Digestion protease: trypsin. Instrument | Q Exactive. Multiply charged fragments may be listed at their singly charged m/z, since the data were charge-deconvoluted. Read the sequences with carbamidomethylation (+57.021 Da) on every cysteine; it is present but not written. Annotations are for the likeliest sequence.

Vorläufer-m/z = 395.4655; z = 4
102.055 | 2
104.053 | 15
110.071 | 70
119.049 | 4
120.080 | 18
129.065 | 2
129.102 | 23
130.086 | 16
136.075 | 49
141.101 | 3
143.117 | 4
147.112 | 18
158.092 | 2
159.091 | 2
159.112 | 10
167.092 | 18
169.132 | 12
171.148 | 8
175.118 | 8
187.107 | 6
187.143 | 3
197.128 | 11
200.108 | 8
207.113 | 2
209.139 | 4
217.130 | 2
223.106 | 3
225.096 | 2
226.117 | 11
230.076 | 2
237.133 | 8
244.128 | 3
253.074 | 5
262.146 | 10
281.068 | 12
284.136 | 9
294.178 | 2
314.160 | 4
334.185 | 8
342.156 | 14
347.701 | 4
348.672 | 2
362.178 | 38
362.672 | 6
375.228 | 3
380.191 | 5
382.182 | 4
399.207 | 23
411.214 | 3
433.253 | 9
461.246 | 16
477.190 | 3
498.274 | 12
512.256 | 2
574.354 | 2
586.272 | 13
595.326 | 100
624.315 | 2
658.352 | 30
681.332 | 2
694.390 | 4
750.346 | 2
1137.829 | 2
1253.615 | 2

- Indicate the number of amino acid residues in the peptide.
  The peptide is 14 residues long.

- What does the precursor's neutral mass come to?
  1577.833 Da, which is the difference m/z − 1.00728 multiplied by 4.

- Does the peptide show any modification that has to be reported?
  Nope.

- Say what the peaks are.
  y1 +R 175.118
y2 +S 262.146
y3 +H 399.207
y3^2 200.108
y4 +V 498.274
y5 +P 595.326
y6 +V 694.390
y6^2 347.701
b3 +ELH 380.191
y1-17 158.092
y3-17 382.182
b3-18 362.178
b4-18 461.246
b5-18 624.315
b6-18 681.332
a1 102.055
internal SV-28 159.112
internal VP-28 169.132
internal SV 187.107
internal VP 197.128
internal HV-28 209.139
internal HS 225.096
internal GSV-18 226.117
internal HV 237.133
internal GSV 244.128
internal PVH 334.185
internal VPVH 433.253
Imm-H 110.071
Imm-Y 136.075

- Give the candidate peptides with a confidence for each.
  1. ELHVYGSVVPVHSR - 0.99

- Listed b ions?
  b3.

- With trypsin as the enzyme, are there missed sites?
  No site was missed.

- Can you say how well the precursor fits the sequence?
  Theory gives m/z 395.4651; the error is then +0.9 ppm.